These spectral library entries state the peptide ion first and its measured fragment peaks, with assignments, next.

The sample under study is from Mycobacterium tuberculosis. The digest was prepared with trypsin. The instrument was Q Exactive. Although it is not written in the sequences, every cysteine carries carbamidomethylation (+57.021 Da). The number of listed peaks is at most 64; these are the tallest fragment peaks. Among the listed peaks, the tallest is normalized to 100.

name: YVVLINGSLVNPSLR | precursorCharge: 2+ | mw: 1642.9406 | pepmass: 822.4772
101.072,19  110.072,19  120.082,38
125.070,16  129.102,25  136.075,38(imm. Y)
159.078,14  159.091,52  169.098,16
175.118,84(y1)  183.149,23  185.164,29
186.087,14  187.143,19  199.180,25
200.140,15  201.123,14  211.143,18
213.160,48  215.139,21  216.101,12
227.173,21  228.136,22  229.119,15
235.145,42(a2)  242.149,13  244.094,12
256.146,23  258.107,14  263.139,100(b2)
284.137,25  284.198,37  287.137,15
304.955,15  326.172,13  357.157,14
362.211,45(b3)  371.242,18  376.221,12
387.195,59  416.297,17  472.288,17(y4)
475.289,16(b4)  531.330,12  586.331,14(y5)
745.418,13  815.430,23  855.496,30
873.505,17  896.510,22  897.491,17
904.430,23  942.531,22(y9)  1056.569,53(y10)
1057.617,35  1058.556,13  1077.553,19
1104.517,13  1115.675,19  1169.657,41(y11)
1282.755,21(y12)  1287.701,28  1323.673,50
1324.693,27
END
Estimated confidence: 99%